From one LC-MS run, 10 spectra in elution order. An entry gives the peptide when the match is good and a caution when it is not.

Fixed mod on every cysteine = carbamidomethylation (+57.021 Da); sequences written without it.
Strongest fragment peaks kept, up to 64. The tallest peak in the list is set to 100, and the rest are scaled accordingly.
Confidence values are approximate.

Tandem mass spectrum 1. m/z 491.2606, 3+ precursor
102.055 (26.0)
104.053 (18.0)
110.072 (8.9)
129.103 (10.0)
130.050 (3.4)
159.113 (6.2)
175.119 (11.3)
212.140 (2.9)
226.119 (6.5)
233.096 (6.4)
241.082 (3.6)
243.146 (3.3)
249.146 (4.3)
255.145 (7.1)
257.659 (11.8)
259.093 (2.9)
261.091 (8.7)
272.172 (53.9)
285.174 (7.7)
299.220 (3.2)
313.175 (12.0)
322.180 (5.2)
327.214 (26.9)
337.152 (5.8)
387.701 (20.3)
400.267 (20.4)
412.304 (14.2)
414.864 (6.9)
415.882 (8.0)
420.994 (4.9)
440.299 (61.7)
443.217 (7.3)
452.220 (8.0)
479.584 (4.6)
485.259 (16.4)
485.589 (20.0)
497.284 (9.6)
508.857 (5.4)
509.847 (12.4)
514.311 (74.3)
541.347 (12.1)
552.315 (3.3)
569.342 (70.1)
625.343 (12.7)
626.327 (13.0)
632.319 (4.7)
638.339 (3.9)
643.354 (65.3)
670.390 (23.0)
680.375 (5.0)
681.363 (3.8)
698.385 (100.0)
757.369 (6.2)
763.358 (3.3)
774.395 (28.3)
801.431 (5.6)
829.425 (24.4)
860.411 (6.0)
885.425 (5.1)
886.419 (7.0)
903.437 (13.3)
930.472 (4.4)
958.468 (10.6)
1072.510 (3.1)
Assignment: RVALEEMENKPR
Certainty: very high
Bonds covered: 9 of 11
Matched peaks:
175.119: y1
272.172: y2
400.267: y3
514.311: y4
257.659: y4^2
643.354: y5
322.180: y5^2
774.395: y6
387.701: y6^2
903.437: y7
452.220: y7^2
327.214: b3
440.299: b4
569.342: b5
285.174: b5^2
698.385: b6
829.425: b7
958.468: b8
1072.510: b9
255.145: y2-NH3
497.284: y4-NH3
249.146: y4-NH3^2
625.343: y5-H2O
626.327: y5-NH3
313.175: y5-H2O^2
757.369: y6-NH3
885.425: y7-H2O
443.217: y7-H2O^2
212.140: b4-NH3^2
552.315: b5-NH3
680.375: b6-H2O
681.363: b6-NH3
299.220: a3
412.304: a4
541.347: a5
670.390: a6
801.431: a7
930.472: a8
485.259: prec-H2O^3
485.589: prec-NH3^3
233.096: internal EM-CO
241.082: internal EE-H2O
243.146: internal NK
259.093: internal EE
261.091: internal EM
102.055: E immonium
104.053: M immonium

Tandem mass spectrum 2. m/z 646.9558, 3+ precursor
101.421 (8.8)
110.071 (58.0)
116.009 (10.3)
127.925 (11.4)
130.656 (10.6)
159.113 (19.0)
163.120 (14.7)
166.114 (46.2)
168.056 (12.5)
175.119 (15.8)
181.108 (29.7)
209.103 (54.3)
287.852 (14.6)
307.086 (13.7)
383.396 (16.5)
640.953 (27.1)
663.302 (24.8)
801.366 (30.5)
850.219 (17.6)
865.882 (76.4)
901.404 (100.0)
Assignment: HAEFESQCAQYAADRR
Certainty: high
Bonds covered: 6 of 15
Matched peaks:
175.119: y1
166.114: y2^2
663.302: y11^2
801.366: y13^2
865.882: y14^2
901.404: y15^2
209.103: b2
181.108: a2
640.953: prec-H2O^3
110.071: H immonium

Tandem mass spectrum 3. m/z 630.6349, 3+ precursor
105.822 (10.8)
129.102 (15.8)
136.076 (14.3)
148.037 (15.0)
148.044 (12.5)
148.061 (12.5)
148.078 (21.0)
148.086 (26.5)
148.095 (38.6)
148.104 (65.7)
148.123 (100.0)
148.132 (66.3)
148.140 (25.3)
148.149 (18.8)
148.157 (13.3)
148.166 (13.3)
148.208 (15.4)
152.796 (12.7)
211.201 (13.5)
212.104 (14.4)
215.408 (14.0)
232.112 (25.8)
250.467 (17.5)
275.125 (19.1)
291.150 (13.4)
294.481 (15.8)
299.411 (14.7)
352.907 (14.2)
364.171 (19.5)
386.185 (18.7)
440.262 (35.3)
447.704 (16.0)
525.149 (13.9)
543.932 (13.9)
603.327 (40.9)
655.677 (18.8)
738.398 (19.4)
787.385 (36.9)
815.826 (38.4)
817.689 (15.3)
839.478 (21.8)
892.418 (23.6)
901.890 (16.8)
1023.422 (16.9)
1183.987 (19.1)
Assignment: HHIIGDNPNSSDYPAPR
Certainty: high
Bonds covered: 5 of 16
Matched peaks:
440.262: y4
603.327: y5
892.418: y8
275.125: b2
787.385: b7
136.076: Y immonium

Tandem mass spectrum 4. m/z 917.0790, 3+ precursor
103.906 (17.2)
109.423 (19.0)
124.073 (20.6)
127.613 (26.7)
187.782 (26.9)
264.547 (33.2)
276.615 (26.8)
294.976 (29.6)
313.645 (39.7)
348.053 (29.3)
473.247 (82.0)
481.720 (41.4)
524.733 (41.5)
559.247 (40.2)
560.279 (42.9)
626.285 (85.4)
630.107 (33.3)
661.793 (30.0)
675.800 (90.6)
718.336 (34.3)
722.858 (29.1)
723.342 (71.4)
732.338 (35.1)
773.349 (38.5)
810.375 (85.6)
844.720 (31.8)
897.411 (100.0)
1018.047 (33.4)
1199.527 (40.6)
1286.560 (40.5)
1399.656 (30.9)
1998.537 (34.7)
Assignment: RSNMHFTSSSTGGLSSSQSSYSPSNR
Certainty: high
Bonds covered: 11 of 25
Matched peaks:
473.247: y4
560.279: y5
723.342: y6
810.375: y7
897.411: y8
1199.527: y11
1286.560: y12
1399.656: y13
626.285: b5
313.645: b5^2
773.349: b6
524.733: b9^2
675.800: b13^2
732.338: b14^2
559.247: b10-H2O^2

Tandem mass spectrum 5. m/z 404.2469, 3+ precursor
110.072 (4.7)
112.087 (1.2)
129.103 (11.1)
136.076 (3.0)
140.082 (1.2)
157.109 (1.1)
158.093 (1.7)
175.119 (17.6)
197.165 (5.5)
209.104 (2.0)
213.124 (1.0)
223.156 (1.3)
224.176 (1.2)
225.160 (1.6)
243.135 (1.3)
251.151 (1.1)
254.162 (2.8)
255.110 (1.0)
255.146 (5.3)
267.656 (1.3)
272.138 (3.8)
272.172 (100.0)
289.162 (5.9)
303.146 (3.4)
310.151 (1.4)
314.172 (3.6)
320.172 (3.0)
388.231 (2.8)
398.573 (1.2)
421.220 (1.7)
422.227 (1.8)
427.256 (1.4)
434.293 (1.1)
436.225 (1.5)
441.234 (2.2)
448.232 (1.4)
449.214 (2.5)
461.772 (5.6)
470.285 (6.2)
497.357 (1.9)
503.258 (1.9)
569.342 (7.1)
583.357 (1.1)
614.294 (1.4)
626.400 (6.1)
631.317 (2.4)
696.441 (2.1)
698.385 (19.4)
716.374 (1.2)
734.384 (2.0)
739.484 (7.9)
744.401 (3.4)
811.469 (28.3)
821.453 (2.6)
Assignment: KLEALIRDPR
Certainty: low
Matched peaks:
175.119: y1
272.172: y2
470.285: b8^2
157.109: y1-H2O
158.093: y1-NH3
254.162: y2-H2O
255.146: y2-NH3
224.176: b2-H2O
225.160: b2-NH3
213.124: b4-NH3^2
461.772: b8-NH3^2
398.573: prec-NH3^3
243.135: internal LE
272.138: internal RD
314.172: internal LEA
427.256: internal LEAL
112.087: R-NH3 immonium

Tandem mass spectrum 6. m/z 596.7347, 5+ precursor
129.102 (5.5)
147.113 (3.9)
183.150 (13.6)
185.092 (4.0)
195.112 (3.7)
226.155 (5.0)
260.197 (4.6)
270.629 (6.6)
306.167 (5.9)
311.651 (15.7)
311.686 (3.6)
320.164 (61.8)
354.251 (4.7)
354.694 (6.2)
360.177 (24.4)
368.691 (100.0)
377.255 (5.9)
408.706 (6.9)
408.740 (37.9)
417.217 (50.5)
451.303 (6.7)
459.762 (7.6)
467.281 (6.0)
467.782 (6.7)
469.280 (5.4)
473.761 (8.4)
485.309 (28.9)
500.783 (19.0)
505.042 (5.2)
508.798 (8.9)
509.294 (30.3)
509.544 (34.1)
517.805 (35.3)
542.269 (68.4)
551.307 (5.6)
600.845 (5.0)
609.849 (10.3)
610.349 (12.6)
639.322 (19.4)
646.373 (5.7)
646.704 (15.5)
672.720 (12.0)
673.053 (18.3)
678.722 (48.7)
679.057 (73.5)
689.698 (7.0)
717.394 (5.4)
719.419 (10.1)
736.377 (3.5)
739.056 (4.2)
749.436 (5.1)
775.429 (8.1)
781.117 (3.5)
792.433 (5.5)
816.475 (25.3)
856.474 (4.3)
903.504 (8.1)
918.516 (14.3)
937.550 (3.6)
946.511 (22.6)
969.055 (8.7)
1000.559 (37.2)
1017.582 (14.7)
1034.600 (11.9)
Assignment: VDRGNPPPIPPKKPGLSQTPSPPHPQLK
Certainty: very high
Bonds covered: 17 of 27
Matched peaks:
147.113: y1
260.197: y2
485.309: y4
311.686: y5^2
719.419: y6
816.475: y7
408.740: y7^2
903.504: y8
1000.559: y9
500.783: y9^2
551.307: y10^2
792.433: y15^2
856.474: y16^2
969.055: y18^2
646.373: y18^3
1017.582: y19^2
678.722: y19^3
781.117: y22^3
542.269: b5
639.322: b6
320.164: b6^2
736.377: b7
368.691: b7^2
417.217: b8^2
946.511: b9
473.761: b9^2
129.102: y1-H2O
311.651: b6-NH3^2
360.177: b7-NH3^2
408.706: b8-NH3^2
918.516: a9
185.092: internal PS
195.112: internal PP
226.155: internal PK
354.251: internal PKK
451.303: internal PPKK
679.057: y19^3 iso1

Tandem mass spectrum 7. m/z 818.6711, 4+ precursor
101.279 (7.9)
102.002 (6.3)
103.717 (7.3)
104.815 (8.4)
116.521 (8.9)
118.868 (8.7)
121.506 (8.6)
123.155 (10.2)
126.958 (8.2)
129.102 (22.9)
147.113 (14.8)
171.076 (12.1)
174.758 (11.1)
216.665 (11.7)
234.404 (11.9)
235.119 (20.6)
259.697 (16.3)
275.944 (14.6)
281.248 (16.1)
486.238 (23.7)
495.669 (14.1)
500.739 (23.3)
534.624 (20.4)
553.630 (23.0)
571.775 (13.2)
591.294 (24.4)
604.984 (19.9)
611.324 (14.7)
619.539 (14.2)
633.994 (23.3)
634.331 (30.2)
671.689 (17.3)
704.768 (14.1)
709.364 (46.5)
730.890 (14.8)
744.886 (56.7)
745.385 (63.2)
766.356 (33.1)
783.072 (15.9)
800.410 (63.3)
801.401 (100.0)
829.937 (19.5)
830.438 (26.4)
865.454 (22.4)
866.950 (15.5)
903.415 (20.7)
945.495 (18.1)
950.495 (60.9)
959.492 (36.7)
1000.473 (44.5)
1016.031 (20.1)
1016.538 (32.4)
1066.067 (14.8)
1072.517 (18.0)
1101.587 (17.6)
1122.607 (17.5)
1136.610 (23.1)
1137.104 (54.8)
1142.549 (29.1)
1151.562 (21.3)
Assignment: RPGNEERELPPAAAIGATSLVAAPHSSSSSPSK
Certainty: high
Bonds covered: 12 of 32
Matched peaks:
147.113: y1
766.356: y8
903.415: y9
1000.473: y10
500.739: y10^2
1142.549: y12
571.775: y12^2
709.364: b13^2
744.886: b14^2
534.624: b15^3
829.937: b16^2
553.630: b16^3
865.454: b17^2
959.492: b19^2
1016.031: b20^2
1136.610: b23^2
129.102: y1-H2O
950.495: b19-H2O^2
745.385: b14^2 iso1
830.438: b16^2 iso1
1016.538: b20^2 iso1
1137.104: b23^2 iso1

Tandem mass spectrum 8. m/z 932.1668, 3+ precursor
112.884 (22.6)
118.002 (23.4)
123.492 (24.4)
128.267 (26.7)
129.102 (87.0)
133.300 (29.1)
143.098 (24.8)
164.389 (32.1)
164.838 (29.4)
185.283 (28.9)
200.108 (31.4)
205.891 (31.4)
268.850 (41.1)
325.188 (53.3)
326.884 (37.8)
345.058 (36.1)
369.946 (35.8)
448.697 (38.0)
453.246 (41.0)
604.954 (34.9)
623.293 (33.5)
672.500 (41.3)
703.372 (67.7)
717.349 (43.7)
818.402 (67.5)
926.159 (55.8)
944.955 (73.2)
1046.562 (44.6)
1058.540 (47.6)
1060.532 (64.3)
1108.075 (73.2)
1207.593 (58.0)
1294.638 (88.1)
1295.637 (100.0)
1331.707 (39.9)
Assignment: KAGPVQVLIVKDDHSFELDETALNR
Certainty: high
Bonds covered: 6 of 24
Matched peaks:
703.372: y6
818.402: y7
1060.532: y9
1207.593: y10
1294.638: y11
944.955: y16^2
1046.562: b19^2
926.159: prec-H2O^3
325.188: internal PVQ
1295.637: y11 iso1

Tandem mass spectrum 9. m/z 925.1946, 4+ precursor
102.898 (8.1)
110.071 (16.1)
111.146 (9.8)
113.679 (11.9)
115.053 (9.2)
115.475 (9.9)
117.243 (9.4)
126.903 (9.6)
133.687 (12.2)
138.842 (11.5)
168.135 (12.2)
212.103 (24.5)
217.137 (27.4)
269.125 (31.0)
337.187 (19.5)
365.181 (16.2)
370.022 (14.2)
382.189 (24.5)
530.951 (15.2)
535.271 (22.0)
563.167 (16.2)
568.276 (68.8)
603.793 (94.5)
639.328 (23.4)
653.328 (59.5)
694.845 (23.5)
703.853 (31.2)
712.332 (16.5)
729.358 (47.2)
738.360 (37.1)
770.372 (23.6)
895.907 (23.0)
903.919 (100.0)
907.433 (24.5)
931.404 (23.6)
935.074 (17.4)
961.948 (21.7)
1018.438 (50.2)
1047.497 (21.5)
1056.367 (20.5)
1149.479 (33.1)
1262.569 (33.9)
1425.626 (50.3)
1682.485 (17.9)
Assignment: MIHSMVAHLDAVTSLAVDPNGIYLMSGSHDCSIR
Certainty: high
Bonds covered: 14 of 33
Matched peaks:
535.271: y4
931.404: y8
1018.438: y9
1149.479: y10
1262.569: y11
1425.626: y12
903.919: y16^2
382.189: b3
770.372: b7
907.433: b8
568.276: b10^2
603.793: b11^2
653.328: b12^2
703.853: b13^2
694.845: b13-H2O^2
738.360: b14-H2O^2
217.137: a2
212.103: internal PN
269.125: internal PNG
110.071: H immonium

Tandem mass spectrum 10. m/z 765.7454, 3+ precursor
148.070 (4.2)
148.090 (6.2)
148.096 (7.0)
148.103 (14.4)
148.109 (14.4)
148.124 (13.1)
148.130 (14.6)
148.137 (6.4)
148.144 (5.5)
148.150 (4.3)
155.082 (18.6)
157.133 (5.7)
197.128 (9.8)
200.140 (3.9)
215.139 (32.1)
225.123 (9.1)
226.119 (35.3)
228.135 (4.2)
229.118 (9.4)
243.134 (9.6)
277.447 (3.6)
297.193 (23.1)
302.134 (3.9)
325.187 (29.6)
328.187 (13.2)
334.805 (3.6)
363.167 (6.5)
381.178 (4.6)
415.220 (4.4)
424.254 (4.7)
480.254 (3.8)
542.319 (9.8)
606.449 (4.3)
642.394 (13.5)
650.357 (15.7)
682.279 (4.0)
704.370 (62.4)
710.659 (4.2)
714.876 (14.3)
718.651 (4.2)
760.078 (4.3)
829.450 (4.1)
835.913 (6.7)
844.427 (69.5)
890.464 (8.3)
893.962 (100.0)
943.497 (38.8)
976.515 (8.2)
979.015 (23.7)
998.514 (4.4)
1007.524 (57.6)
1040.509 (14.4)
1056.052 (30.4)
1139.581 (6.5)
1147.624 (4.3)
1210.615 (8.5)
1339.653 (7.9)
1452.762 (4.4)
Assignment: IAPGAVVCVESEIRGDVTIGPR
Certainty: high
Bonds covered: 10 of 21
Matched peaks:
642.394: y6
542.319: y10^2
650.357: y12^2
714.876: y13^2
844.427: y15^2
893.962: y16^2
943.497: y17^2
979.015: y18^2
1007.524: y19^2
1056.052: y20^2
704.370: y20^3
835.913: y15-NH3^2
998.514: y19-H2O^2
157.133: a2
155.082: internal PG
197.128: internal TI-H2O
215.139: internal TI
225.123: internal EI-H2O
226.119: internal APG
228.135: internal GAV
229.118: internal VE
243.134: internal EI
325.187: internal PGAV
424.254: internal PGAVV

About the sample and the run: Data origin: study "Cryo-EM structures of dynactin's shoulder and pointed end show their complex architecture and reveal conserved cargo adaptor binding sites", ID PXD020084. The material is from Homo sapiens. Structural study of the dynactin complex combining cryo-EM with crosslinking mass spectrometry to build models of the shoulder and pointed end. Purified dynactin was crosslinked with BS3, digested, and crosslinked peptides were enriched by strong cation exchange and size exclusion chromatography fractionation before LC-MS/MS; crosslinks support subunit assignment. Peptides were produced with trypsin as the protease. The mass spectrometer used for acquisition was Orbitrap Fusion Lumos.